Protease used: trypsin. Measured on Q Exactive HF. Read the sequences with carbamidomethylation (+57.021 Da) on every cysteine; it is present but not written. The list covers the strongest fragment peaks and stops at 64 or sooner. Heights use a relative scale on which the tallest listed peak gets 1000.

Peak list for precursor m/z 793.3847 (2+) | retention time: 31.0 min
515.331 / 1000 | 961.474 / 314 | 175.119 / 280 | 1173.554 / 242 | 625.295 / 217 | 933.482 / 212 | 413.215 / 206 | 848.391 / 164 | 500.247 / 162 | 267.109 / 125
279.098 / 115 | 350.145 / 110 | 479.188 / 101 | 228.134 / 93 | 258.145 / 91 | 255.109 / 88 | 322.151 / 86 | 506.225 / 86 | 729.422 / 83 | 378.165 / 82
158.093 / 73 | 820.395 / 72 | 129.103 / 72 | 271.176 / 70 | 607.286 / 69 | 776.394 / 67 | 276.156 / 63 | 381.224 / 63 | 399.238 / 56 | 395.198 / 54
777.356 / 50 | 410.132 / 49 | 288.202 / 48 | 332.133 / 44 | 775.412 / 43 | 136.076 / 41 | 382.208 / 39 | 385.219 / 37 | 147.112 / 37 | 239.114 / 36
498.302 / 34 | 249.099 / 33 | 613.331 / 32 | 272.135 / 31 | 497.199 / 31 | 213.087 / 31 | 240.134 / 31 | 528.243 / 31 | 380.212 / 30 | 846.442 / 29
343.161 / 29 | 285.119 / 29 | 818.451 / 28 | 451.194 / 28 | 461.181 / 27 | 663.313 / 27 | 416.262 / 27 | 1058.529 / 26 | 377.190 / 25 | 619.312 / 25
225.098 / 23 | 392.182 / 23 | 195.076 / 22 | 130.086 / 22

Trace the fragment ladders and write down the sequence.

Precursor (2+) at m/z 793.3847: neutral mass 1584.755 Da.

y series, C-terminal residue first, counted from water plus a proton (19.018):
y1 147.112: +128.094 = K
y2 276.156: +129.044 = E
y3 413.215: +137.059 = H
y4 528.243: +115.028 = D
y5 625.295: +97.052 = P
Going from the last y ion to the whole peptide (MH+): 960.47 = an unread stretch

For the b series, read from the N-terminus and start from a proton (1.007):
b2 272.135: +271.128 = a gap (could be D + R, in either order)
b3 385.219: +113.084 = L/I
b4 500.247: +115.028 = D
b5 663.313: +163.066 = Y
b6 777.356: +114.043 = N
b7 848.391: +71.035 = A
b8 961.474: +113.083 = L/I
b9 1058.529: +97.055 = P
b10 1173.554: +115.025 = D
End of the b ladder to MH+ - H2O: 394.20 = an unread stretch

Sequence with mass gaps: <271.128>LDYNALPDHEK. Mass does not tell L from I, so L stands for either.

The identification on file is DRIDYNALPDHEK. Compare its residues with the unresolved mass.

The gap of 271.128 is DR, calculated 271.128.
The peptide's calculated mass is 1584.753 Da.

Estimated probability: 0.99
Annotated peaks: 129.103 y1-18, 130.086 y1-17, 136.076 imm(Y), 147.112 y1, 255.109 b2-17, 258.145 y2-18, 272.135 b2, 276.156 y2, 350.145 PDH internal, 385.219 b3, 392.182 IDY internal, 413.215 y3, 479.188 PDHE internal, 500.247 b4, 506.225 IDYN internal, 528.243 y4, 607.286 y5-18, 625.295 y5, 663.313 b5, 777.356 b6, 820.395 a7, 848.391 b7, 933.482 a8, 961.474 b8, 1058.529 b9, 1173.554 b10